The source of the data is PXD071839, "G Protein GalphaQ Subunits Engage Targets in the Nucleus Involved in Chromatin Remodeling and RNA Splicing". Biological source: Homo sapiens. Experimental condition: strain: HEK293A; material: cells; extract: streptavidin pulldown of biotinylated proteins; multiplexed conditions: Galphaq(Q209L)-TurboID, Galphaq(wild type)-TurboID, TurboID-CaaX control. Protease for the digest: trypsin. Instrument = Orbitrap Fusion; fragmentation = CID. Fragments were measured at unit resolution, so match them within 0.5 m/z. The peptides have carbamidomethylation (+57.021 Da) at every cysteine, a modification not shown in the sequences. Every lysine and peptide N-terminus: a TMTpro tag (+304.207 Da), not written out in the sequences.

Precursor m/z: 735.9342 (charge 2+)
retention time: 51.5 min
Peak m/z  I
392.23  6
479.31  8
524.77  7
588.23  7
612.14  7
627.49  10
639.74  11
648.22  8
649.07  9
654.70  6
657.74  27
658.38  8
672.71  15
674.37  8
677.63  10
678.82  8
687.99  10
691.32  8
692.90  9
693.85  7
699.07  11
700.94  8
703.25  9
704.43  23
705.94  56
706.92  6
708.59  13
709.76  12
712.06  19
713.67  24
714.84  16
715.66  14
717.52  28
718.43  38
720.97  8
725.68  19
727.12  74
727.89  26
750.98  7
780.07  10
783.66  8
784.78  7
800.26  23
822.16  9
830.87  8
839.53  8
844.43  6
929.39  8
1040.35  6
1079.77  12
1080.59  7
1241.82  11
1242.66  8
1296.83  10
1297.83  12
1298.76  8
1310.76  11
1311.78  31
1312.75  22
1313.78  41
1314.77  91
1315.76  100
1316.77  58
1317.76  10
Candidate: SSHKTFR (90%)
Mods: only the fixed ones; Calculated monoisotopic mass: 1469.8600 Da; Precursor mass error: -4.2 ppm; Intensity explained: 12%; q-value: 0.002; Protein's organism: Homo sapiens; Neutral mass: 1469.854 Da; Residues whose order the peaks leave open: H3-F6
Fragment matches: {"392.23": "b1", "479.31": "b2", "588.23": "a3", "649.07": "b6^2", "727.12": "precursor-H2O^2", "1079.77": "y6", "1080.59": "y6 isotope", "1296.83": "b6"}